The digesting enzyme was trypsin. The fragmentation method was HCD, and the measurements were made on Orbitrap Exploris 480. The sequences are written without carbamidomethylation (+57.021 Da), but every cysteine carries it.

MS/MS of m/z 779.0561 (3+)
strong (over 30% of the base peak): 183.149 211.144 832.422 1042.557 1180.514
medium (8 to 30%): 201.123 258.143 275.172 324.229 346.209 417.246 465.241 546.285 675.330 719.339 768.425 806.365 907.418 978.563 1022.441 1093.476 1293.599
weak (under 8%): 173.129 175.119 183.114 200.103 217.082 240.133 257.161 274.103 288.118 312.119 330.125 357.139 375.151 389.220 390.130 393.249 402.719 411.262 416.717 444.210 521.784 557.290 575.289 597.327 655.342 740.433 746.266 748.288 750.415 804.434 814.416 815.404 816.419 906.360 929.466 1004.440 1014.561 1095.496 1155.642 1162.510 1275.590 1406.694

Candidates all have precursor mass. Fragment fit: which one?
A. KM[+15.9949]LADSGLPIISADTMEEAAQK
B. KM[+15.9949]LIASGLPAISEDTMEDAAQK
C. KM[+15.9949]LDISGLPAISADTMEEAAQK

A fits best. Matched b and y ions per candidate: 22 for A, 4 for B and 15 for C.

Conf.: 99%
Peak identities: 832.422 is b8; 183.149 is int LP-CO; 1180.514 is y11; 211.144 is int LP; 1042.557 is b10; 719.339 is b7; 1022.441 is y9; 768.425 is b8-CH4SO; 417.246 is y4; 465.241 is b9++; 1093.476 is y10; 1293.599 is y12; 675.330 is y6; 907.418 is y8; 346.209 is y3; 806.365 is y7; 978.563 is b10-CH4SO; 258.143 is y2-NH3; 546.285 is y5; 275.172 is y2; 324.229 is int LPI; 201.123 is int IS; 257.161 is y2-H2O; 814.416 is b8-H2O; 1162.510 is y11-H2O; 173.129 is int IS-CO; 416.717 is b8++; 1014.561 is a10; 274.103 is int ADS; 1155.642 is b11; 375.151 is int SADT; 521.784 is b10++; 1275.590 is y12-H2O; 655.342 is b7-CH4SO; 815.404 is b8-NH3; 217.082 is int DT; 575.289 is b5; 200.103 is int AQ; 411.262 is int PIIS; 1406.694 is y13; 1004.440 is y9-H2O; 929.466 is b9; 597.327 is int PIISAD; 288.118 is int ADT; 183.114 is int IS-H2O; 390.130 is int MEE; 389.220 is b3